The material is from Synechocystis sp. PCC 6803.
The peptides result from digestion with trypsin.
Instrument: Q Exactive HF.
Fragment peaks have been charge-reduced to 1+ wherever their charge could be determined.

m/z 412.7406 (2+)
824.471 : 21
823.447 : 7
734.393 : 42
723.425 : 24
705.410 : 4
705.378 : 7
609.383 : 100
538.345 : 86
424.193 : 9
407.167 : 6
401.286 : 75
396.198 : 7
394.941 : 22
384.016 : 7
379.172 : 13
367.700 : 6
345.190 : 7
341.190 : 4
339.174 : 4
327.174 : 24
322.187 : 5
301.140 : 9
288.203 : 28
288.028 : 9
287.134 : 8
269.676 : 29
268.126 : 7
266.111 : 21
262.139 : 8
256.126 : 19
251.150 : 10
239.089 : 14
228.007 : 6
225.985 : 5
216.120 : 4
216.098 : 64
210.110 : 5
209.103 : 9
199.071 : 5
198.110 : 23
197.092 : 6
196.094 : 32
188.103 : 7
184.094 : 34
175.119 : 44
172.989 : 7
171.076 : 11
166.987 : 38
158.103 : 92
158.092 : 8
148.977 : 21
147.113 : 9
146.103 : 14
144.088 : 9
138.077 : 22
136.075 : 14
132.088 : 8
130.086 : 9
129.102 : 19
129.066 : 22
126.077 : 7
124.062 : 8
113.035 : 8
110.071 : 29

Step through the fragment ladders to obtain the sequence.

Charge 2+ and m/z 412.7406 put the neutral mass of the precursor at 823.467 Da.

y ladder from the C-terminus, baseline water + proton = 19.018:
y1 175.119: +156.101 = R
y2 288.203: +113.084 = L/I
y3 401.286: +113.083 = L/I
y4 538.345: +137.059 = H
y5 609.383: +71.038 = A
y6 723.425: +114.042 = N
What remains between the final y ion and the whole peptide (MH+)? 101.05 = T

b ions, from the N-terminus, starting at a proton (1.007):
b2 216.098: +215.091 = a gap (could be N + T, or Q + S, in either order)
b3 287.134: +71.036 = A
b4 424.193: +137.059 = H
Between the last b ion and the whole peptide (MH+ - H2O): 382.27 = an unresolved gap

Assigned peptide TNAHLLR, theoretical mass 823.466 Da. The mass differences alone cannot distinguish L from I.

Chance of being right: 99%
Assigned peaks: 110.071: imm H; 158.092: y1-17; 175.119: y1; 188.103: a2; 199.071: b2-17; 209.103: internal AH; 216.098: b2; 251.150: internal HL; 269.676: y4^2; 287.134: b3; 288.203: y2; 322.187: internal AHL; 396.198: a4; 401.286: y3; 407.167: b4-17; 424.193: b4; 538.345: y4; 609.383: y5; 723.425: y6; 824.471: prec